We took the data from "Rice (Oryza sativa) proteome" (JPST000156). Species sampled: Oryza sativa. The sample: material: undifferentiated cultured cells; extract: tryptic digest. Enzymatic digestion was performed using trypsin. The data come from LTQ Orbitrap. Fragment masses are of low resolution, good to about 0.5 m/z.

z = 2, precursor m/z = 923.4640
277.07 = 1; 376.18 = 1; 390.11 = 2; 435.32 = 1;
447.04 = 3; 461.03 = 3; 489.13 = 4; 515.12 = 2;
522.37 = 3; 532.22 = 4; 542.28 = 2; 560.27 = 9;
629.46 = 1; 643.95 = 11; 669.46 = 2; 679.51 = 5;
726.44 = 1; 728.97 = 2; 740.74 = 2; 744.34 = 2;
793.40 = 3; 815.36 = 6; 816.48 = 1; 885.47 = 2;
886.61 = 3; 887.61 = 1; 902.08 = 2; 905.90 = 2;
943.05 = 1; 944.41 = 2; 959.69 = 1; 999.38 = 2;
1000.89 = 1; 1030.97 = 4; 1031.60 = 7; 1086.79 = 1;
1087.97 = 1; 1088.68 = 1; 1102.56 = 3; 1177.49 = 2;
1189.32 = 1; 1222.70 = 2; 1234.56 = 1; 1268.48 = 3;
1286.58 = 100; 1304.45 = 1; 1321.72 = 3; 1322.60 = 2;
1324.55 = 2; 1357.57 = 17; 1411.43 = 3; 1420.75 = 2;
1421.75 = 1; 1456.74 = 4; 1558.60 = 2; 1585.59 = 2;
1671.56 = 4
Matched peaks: y4 522.37; y7 944.41; y8 1031.60; y9 1102.56; y11 1286.58; y11++ 643.95; y12 1357.57; y12++ 679.51; y13 1456.74; y13++ 728.97; y14++ 793.40; b4 489.13; b5 560.27; b8 815.36; b11 1177.49; b12 1324.55; b13 1411.43; b14 1558.60; b15 1671.56; y11-H2O 1268.48; b9-NH3 885.47; a4 461.03; a5 532.22
Best candidate: IFEVAPSASQM[+15.9949]FSFLR
Probability correct: 0.99
Theoretical neutral mass: 1844.9131 Da; Matched intensity: 78%; Precursor neutral mass: 1844.913 Da